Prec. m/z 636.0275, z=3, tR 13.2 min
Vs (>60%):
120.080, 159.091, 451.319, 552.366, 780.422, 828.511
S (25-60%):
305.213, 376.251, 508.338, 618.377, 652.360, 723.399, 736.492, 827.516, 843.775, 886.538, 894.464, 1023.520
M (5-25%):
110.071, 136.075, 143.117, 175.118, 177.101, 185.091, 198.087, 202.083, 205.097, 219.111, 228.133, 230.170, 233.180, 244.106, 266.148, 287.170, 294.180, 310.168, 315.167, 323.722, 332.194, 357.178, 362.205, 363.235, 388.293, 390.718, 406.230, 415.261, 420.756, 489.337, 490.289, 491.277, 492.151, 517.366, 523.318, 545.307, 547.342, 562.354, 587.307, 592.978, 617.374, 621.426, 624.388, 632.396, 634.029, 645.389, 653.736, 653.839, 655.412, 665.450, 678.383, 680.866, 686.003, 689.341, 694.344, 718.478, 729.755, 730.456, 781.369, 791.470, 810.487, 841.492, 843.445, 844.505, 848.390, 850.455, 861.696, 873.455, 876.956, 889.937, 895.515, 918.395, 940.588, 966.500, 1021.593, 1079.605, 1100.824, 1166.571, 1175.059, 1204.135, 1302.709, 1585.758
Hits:
1. (+304.21)-AFEAGWGFALTK(+304.21) (99%)
Mods: a TMTpro tag on the N-terminus and a TMTpro tag on K12
Theoretical neutral mass: 1905.0646 Da
Precursor error: -2.0 ppm
Matched intensity: 36%
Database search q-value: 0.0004
Protein: Dihydropyrimidine dehydrogenase [NADP(+)] (DPYD, Q12882)
Location: 563-574
Protein's organism: Homo sapiens
Measured neutral mass: 1905.061 Da
Peak identities: Imm-F at 120.080, Imm-W at 159.091, intact tag at 305.213, internal FAL at 332.194, b1 at 376.251, y1 at 451.319, b2 at 523.318, y2 at 552.366, b3 at 652.360, y3 at 665.450, y4-H2O at 718.478, b4 at 723.399, y4 at 736.492, b5 at 780.422, b6 at 966.500, b7 at 1023.520

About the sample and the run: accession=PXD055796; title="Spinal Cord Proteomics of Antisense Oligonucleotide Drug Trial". In terms of species, the sample is from Homo sapiens. Conditions of this sample: run type: fraction series; material: spinal cord tissue; extract: high-pH reversed-phase peptide fraction; fraction: 28. Proteolytic enzyme: trypsin. Instrument and fragmentation method: Orbitrap Astral, HCD.